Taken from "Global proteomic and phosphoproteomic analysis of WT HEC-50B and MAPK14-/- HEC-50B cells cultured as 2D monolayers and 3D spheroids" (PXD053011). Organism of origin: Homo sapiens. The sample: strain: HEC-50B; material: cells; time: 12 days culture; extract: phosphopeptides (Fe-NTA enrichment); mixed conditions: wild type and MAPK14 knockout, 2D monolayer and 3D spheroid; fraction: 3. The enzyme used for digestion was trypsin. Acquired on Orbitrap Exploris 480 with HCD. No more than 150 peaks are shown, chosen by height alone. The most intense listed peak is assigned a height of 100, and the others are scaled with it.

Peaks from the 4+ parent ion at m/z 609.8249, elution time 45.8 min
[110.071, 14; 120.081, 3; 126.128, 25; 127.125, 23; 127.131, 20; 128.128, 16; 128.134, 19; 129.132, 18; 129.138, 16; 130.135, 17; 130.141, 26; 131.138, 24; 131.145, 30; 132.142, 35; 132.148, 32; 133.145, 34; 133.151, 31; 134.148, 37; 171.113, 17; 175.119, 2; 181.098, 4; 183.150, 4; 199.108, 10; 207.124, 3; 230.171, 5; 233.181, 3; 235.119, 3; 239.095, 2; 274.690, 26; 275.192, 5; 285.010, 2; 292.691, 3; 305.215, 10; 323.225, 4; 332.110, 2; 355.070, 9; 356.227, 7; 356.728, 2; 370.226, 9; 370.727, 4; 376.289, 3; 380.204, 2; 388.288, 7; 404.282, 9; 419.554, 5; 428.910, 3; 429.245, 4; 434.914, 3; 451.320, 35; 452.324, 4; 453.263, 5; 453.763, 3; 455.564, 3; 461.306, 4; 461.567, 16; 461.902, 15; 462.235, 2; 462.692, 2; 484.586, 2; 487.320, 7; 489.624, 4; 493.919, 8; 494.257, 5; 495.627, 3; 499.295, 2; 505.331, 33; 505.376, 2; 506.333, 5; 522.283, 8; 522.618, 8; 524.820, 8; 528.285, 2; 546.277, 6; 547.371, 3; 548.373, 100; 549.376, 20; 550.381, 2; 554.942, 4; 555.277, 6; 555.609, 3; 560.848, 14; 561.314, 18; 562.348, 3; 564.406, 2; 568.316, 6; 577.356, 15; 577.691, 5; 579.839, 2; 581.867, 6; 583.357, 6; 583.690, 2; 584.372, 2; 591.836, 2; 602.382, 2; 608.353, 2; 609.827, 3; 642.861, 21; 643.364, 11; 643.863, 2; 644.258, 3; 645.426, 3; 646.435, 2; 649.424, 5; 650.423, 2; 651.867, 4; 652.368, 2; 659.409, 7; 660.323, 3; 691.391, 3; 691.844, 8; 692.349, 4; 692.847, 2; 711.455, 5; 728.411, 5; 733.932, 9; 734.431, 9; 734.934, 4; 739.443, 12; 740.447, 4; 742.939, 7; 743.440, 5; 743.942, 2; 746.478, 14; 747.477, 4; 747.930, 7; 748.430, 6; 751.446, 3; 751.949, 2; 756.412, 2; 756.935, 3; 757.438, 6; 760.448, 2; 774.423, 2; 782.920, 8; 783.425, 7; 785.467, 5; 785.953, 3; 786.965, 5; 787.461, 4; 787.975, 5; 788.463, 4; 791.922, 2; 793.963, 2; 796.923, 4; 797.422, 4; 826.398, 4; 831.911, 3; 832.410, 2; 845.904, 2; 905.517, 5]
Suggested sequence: (tmtpro)-VTPHPS(ph)PRGS(ph)PLPTPK(tmtpro)
Reliability: high
Bonds covered: 9 of 15
Order taken from the database: P5-R8, G9-L12
Assignments:
110.071 → imm(H)
126.128 → reporter ion
127.125 → reporter ion
127.131 → reporter ion
128.128 → reporter ion
128.134 → reporter ion
129.132 → reporter ion
129.138 → reporter ion
130.135 → reporter ion
130.141 → reporter ion
131.138 → reporter ion
131.145 → reporter ion
132.142 → reporter ion
132.148 → reporter ion
133.145 → reporter ion
133.151 → reporter ion
134.148 → reporter ion
171.113 → internal TP-28
181.098 → internal TP-18
199.108 → internal TP
207.124 → internal PH-28
235.119 → internal PH
274.690 → y2^2
275.192 → y2^2 13C
305.215 → intact tag
370.226 → b4^2
370.727 → b4^2 13C
376.289 → a1
404.282 → b1
419.554 → b8^3
451.320 → y1
452.324 → y1 13C
453.263 → b6-98^2
453.763 → b6-98^2 13C
487.320 → b2-18
505.331 → b2
506.333 → b2 13C
548.373 → y2
549.376 → y2 13C
550.381 → y2 13C2
579.839 → b8-98^2
584.372 → b3-18
602.382 → b3
609.827 → prec^4
649.424 → y3
650.423 → y3 13C
691.844 → b10-98^2
692.349 → b10-98^2 13C
692.847 → b10-98^2 13C2
739.443 → b4
740.447 → b4 13C
746.478 → y4
747.477 → y4 13C
796.923 → b12-98^2
797.422 → b12-98^2 13C
845.904 → b12^2
905.517 → b6-98